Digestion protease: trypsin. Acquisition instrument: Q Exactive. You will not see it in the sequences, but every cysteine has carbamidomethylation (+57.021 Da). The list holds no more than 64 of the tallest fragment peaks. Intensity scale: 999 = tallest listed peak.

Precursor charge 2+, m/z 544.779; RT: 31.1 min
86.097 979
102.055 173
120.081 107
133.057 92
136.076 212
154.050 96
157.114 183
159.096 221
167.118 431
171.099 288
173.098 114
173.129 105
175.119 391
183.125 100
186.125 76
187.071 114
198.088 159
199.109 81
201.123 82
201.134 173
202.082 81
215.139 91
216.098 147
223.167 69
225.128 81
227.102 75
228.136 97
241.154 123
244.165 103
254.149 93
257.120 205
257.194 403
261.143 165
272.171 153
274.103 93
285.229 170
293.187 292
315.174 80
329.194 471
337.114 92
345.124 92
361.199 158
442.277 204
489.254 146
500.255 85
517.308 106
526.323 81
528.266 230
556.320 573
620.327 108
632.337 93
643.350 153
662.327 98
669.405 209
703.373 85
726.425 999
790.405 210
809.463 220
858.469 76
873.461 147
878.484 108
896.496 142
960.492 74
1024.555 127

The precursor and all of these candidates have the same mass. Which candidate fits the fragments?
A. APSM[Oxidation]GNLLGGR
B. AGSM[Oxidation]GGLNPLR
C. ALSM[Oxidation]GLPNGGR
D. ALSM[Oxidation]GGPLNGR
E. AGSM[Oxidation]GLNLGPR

The peptide is AGSM[Oxidation]GLNLGPR (E).

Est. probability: 99%
Ions assigned:
m/z 175.119: y1
m/z 272.171: y2
m/z 329.194: y3
m/z 442.277: y4
m/z 556.320: y5
m/z 669.405: y6
m/z 726.425: y7
m/z 873.461: y8
m/z 960.492: y9
m/z 216.098: b3
m/z 809.463: y8-CH4SO
m/z 896.496: y9-CH4SO
m/z 500.255: y10-H2O++
m/z 198.088: b3-H2O
m/z 345.124: b4-H2O
m/z 86.097: L/I immonium
Probable co-eluting peptide: EGISADQLTR, charge 2, m/z 545.28; its peaks: b2 187.071, y4 517.308, y5 632.337, y6 703.373, y7 790.405